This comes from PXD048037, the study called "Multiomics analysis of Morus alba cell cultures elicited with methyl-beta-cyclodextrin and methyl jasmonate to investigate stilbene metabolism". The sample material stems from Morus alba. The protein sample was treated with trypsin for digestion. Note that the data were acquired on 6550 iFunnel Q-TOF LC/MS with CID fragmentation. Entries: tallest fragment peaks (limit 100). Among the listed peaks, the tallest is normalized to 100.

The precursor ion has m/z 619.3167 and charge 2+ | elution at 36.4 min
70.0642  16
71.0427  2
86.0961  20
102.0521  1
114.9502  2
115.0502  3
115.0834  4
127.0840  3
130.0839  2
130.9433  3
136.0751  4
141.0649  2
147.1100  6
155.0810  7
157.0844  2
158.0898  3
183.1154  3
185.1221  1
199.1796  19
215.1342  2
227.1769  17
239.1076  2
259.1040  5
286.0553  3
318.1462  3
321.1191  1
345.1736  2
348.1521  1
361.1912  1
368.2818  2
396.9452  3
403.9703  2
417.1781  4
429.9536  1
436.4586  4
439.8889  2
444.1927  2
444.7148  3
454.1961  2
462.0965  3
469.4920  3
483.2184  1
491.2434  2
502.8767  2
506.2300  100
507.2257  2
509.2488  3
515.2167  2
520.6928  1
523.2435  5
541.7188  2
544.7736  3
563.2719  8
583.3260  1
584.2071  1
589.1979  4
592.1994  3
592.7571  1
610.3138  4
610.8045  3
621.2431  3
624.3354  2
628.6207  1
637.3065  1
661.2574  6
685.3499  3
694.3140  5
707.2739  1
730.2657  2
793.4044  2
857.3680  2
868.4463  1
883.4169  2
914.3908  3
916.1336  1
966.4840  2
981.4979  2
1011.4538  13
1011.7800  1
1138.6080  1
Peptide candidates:
1. IIPGYGGGMSSAK (confident, 99%)
Modified residues: none
Formula: C54H88N14O17S
Calculated mass: 1236.6173 Da
Error: +1.3 ppm
Matched intensity: 62%
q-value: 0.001
Assigned peaks: [(70.0642, "immonium P"), (86.0961, "immonium L/I"), (115.0502, "internal GG"), (130.0839, "y1-NH3"), (136.0751, "immonium Y"), (147.1100, "y1"), (155.0810, "internal PG"), (199.1796, "a2"), (227.1769, "b2"), (506.2300, "y11²⁺"), (523.2435, "y5"), (583.3260, "b6-H2O"), (610.3138, "parent-H2O²⁺"), (610.8045, "parent-NH3²⁺"), (637.3065, "y7"), (694.3140, "y8"), (857.3680, "y9"), (914.3908, "y10"), (1011.4538, "y11")]